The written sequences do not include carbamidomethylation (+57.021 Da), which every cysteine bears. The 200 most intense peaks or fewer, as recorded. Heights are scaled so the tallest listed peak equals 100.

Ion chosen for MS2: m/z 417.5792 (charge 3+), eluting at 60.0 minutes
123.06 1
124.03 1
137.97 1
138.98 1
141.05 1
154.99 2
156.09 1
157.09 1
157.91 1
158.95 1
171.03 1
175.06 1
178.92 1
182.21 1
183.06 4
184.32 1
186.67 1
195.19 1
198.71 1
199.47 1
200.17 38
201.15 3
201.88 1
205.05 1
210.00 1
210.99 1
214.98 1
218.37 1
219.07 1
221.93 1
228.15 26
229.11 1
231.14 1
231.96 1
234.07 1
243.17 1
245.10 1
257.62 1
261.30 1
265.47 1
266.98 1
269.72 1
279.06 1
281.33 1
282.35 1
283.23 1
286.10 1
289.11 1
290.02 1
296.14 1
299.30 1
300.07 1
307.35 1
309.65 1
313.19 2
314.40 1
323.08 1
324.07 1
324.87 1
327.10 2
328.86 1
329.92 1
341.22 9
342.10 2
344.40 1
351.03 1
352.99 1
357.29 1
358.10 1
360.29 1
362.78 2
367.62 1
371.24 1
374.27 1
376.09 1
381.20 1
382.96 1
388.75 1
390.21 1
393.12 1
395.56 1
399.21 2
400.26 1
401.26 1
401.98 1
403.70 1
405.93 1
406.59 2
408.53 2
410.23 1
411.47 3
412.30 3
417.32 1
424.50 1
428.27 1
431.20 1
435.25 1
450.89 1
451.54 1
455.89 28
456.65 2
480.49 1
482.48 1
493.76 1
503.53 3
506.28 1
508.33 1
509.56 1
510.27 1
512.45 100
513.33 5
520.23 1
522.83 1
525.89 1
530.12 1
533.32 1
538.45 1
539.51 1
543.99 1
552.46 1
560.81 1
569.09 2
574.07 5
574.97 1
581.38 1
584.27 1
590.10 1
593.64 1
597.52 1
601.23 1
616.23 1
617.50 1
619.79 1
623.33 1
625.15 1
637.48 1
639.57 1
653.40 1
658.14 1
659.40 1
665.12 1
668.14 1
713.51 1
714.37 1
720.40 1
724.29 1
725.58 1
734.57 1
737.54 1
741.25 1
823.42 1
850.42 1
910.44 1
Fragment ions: 200.17: a2, 228.15: b2, 341.22: b3, 362.78: y6++, 412.30: y7++, 455.89: y8++, 503.53: y9-H2O++, 512.45: y9++
Best hit: NLLSVADHLLR (prob. 0.99)
Mods: none; Formula: C55H95N17O16; Precursor error: +1.2 ppm; Matched intensity: 73%; Backbone bonds with an ion: 4 of 10; Neutral mass: 1249.716 Da

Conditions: Organism(s): Cutibacterium granulosum DSM 20700. The digest was prepared with trypsin. The mass spectrometer used was Orbitrap Fusion Lumos, with CID as the fragmentation method. Fragment m/z values are accurate only to about 0.5.